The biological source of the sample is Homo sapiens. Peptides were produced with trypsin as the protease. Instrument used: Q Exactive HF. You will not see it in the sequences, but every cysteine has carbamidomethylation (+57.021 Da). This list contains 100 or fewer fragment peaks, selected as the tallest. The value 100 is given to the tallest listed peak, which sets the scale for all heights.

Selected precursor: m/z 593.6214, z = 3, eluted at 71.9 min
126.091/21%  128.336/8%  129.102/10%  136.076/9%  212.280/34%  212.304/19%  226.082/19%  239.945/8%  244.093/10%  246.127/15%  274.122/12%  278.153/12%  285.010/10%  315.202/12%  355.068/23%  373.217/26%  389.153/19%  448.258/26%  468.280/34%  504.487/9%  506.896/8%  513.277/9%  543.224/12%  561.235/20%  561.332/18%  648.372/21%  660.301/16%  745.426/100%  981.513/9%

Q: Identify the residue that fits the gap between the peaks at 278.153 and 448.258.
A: Gap: 170.105 | Match: lysine (K) with acetylation | Residue mass: 170.106

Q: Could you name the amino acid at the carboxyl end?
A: K, lysine.

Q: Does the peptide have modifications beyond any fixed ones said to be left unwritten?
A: The answer is yes: acetylation on K13.

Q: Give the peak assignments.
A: y2 +MK (278.153); y3 +K(+42.01) (448.258); y5 +SL (648.372); y6 +P (745.426); y6²⁺ (373.217); b2 +CL (274.122); b3 +D (389.153); b5 +TA (561.235); b6 +V (660.301); y1-H2O (129.102); b5-H2O (543.224); a2 (246.127); internal-EN-H2O (226.082); internal-EN (244.093); internal-PSLK(+42.01) (468.280); imm K(ac)-NH3 (126.091)

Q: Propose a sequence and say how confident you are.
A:
* CLDTAVENMPSLK(+42.01)MK (confidence 99%)

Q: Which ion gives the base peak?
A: m/z 745.426 corresponds to y6, i.e. the last 6 residues (PSLKMK), charge 1+.

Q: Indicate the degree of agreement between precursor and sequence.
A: The calculated m/z equals 593.6210; accordingly, the error equals +0.6 ppm.

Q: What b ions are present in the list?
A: b2, b3, b5 and b6.